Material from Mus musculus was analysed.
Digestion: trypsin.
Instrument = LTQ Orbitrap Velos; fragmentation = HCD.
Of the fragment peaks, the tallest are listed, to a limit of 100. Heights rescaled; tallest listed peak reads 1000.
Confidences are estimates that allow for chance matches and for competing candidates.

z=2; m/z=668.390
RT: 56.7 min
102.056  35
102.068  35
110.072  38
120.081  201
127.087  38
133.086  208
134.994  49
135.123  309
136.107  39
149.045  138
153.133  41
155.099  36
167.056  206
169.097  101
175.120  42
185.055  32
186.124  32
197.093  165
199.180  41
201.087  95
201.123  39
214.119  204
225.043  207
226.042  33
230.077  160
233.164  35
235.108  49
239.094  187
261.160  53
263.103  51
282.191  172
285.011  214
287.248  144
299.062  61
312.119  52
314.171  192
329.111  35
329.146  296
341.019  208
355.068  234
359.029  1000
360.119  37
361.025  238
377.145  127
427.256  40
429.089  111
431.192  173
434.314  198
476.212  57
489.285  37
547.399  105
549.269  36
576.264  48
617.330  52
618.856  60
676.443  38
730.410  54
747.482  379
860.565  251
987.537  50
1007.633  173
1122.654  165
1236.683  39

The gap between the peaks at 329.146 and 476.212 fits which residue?
The spacing comes out at 147.066. That corresponds to phenylalanine (F), residue mass 147.068.

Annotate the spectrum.
153.133 y1, 287.248 y2, 434.314 y3, 547.399 y4, 676.443 y5, 747.482 y6, 860.565 y7, 1007.633 y8, 1122.654 y9, 618.856 y10^2, 214.119 b2, 329.146 b3, 476.212 b4, 135.123 y1-H2O, 136.107 y1-NH3, 197.093 b2-NH3, 312.119 b3-NH3, 186.124 a2, 314.171 internal LAE, 377.145 internal NDF, 427.256 internal LAEI, 102.056 immonium E, 120.081 immonium F

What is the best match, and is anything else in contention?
{"VNDFLAEIFK(+6)K(+6)": "very strong, 99%"}

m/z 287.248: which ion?
The peak at m/z 287.248 is y2: the last 2 residues (KK), charge 1+.

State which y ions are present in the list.
y1, y2, y3, y4, y5, y6, y7, y8, y9 and y10.